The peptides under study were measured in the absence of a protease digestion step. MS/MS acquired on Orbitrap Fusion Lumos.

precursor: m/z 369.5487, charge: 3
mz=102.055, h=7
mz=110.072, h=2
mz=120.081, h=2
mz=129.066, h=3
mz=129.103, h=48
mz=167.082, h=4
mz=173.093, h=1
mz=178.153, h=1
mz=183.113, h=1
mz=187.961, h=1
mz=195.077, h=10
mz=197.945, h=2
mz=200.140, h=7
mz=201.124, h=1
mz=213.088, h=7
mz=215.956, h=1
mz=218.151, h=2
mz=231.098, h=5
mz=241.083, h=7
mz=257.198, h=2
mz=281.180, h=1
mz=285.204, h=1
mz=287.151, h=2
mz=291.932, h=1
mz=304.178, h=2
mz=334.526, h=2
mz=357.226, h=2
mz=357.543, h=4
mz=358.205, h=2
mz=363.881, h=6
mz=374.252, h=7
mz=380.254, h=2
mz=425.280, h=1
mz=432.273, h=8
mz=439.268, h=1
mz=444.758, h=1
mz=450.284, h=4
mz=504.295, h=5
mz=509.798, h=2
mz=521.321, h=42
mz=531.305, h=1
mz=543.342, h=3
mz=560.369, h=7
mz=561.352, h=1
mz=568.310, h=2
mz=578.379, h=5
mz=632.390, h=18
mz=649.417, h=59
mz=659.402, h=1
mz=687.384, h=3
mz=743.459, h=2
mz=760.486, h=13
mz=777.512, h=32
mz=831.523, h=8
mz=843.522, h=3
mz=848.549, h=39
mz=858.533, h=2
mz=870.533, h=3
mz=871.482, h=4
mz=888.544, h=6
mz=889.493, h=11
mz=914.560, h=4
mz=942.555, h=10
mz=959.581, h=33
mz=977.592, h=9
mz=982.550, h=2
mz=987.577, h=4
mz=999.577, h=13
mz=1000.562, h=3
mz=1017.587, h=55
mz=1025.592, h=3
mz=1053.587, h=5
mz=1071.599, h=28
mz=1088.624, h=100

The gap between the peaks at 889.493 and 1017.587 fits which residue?
Between the peaks lies a gap of 128.094, matching lysine (K), for which the residue mass is 128.095.

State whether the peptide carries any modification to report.
No, none to report.

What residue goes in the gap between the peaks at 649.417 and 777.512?
Gap 128.095: lysine (K), residue mass 128.095.

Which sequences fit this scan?
EEAKKFRKA
Reliability: firm, 99%

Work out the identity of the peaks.
ion	m/z
y(2)	218.151
y(3)	374.252
y(4)	521.321
y(5)	649.417
y(6)	777.512
y(7)	848.549
y(8)	977.592
b(7)	889.493
b(8)	1017.587
y(2)-H2O	200.140
y(2)-NH3	201.124
y(3)-NH3	357.226
y(4)-NH3	504.295
y(5)-NH3	632.390
y(6)-NH3	760.486
y(7)-NH3	831.523
y(8)-H2O	959.581
b(2)-H2O	241.083
b(5)-H2O	568.310
b(7)-H2O	871.482
b(8)-H2O	999.577
b(8)-NH3	1000.562
a(1)	102.055
a(2)	231.098
int. KK	257.198
int. RK	285.204
int. FR	304.178
int. KFR	432.273
int. KKFR	560.369
Imm-F	120.081

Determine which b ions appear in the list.
b7 and b8.

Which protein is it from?
Actin nucleation-promoting factor WASL (WASL, O00401), residues 125 to 133.

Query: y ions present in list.
y2, y3, y4, y5, y6, y7 and y8.

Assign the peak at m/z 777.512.
Assignment for m/z 777.512: y(6), i.e. the last 6 residues (KKFRKA), charge 1+.